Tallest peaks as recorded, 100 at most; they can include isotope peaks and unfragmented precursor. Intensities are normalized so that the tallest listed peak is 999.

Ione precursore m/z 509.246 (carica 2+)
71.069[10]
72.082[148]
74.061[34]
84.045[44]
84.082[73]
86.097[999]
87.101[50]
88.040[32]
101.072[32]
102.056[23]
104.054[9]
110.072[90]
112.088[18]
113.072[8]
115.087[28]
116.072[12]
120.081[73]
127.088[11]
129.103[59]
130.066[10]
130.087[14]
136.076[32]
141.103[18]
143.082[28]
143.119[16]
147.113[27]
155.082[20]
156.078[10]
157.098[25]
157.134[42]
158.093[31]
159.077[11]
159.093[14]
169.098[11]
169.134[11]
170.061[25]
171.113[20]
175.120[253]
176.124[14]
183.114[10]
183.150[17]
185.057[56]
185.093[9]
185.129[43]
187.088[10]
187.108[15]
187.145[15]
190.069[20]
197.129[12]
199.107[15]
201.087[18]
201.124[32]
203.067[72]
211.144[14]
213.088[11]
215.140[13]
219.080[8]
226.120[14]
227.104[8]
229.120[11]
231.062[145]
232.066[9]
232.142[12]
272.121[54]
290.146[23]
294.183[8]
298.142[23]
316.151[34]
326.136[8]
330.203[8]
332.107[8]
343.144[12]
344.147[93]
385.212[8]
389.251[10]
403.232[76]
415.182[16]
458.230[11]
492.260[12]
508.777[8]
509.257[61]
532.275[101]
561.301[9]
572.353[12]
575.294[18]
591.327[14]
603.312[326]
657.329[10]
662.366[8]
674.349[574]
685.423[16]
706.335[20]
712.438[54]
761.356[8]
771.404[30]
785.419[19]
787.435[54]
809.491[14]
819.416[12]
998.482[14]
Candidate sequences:
- DDIAAELDR, 0.99
Modifications: none | Calculated monoisotopic mass: 1016.4775 Da | Cleavages seen: 7 of 8 | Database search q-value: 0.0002 | Source protein: PspA/IM30 family protein (SRIMR7_30185, A0ABY3ZD84) | Neutral mass: 1016.477 Da
Peak assignments: 175.120: y1+ | 290.146: y2+ | 403.232: y3+ | 532.275: y4+ | 603.312: y5+ | 674.349: y6+ | 787.435: y7+ | 231.062: b2+ | 344.147: b3+ | 415.182: b4+ | 158.093: y1-NH3+ | 657.329: y6-NH3+ | 385.212: y7-H2O++ | 326.136: b3-H2O+ | 88.040: a1+ | 203.067: a2+ | 316.151: a3+ | 115.087: int. AA-CO | 143.082: int. AA | 157.134: int. IA-CO | 185.129: int. IA | 201.087: int. AE | 201.124: int. DI-CO | 229.120: int. DI | 84.045: imm. E-H2O | 86.097: imm. L/I | 102.056: imm. E | 112.088: imm. R-NH3 | 87.101: imm. L/I 13C | 176.124: y1+ 13C | 232.066: b2+ 13C

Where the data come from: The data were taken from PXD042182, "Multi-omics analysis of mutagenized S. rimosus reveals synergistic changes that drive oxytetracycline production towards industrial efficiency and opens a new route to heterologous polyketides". In terms of species, the sample is from Streptomyces rimosus subsp. rimosus. Sample conditions: material: cells. The proteins were cleaved with trypsin. Acquisition was done on Q Exactive HF. These are deconvoluted peaks, so an ion of higher charge, the precursor included, can appear at its 1+ m/z.